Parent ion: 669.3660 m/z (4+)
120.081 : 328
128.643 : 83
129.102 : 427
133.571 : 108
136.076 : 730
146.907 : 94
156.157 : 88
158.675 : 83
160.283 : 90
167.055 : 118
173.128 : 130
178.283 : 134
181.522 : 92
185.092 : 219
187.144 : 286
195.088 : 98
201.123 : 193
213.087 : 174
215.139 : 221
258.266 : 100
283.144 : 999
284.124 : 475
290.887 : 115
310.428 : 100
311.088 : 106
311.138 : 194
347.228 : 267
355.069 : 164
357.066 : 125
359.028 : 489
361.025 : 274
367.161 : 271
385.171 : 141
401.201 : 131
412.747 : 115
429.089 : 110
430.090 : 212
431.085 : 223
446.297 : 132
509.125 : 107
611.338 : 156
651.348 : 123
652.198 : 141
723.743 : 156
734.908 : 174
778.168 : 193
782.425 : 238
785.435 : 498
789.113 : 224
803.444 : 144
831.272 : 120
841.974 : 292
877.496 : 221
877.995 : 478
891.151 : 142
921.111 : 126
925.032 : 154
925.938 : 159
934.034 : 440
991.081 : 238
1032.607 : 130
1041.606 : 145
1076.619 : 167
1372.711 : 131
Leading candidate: YFPDATILALTTNEKTAHQLVLSK (confidence 90%)
Theoretical neutral mass: 2673.4378 Da | Mass error: -1.1 ppm | Share of listed intensity explained: 45% | Cleavages seen: 9 of 23 | Source protein: Pyruvate kinase I (pykF, P0AD62) | Organism: Escherichia coli
Annotation: 120.081 immonium F, 129.102 y1-H2O, 136.076 immonium Y, 215.139 y4-NH3++, 283.144 a2, 284.124 int. PDA, 311.138 b2, 347.228 y3, 385.171 int. PDAT, 401.201 int. DATI, 446.297 y4, 611.338 int. PDATIL, 734.908 y13++, 785.435 y14++, 841.974 y15++, 877.496 y16++, 925.032 y17-H2O++, 934.034 y17++, 1076.619 y20++

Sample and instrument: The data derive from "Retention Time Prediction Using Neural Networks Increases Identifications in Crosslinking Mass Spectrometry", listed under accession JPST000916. The sample originates from Escherichia coli. Recorded for this sample: material: Fanconi anaemia monoubiquitin ligase complex; extract: SCX fractionation; fraction: SCX 25 to 28. Proteolytic enzyme: trypsin. Data acquired on Q Exactive.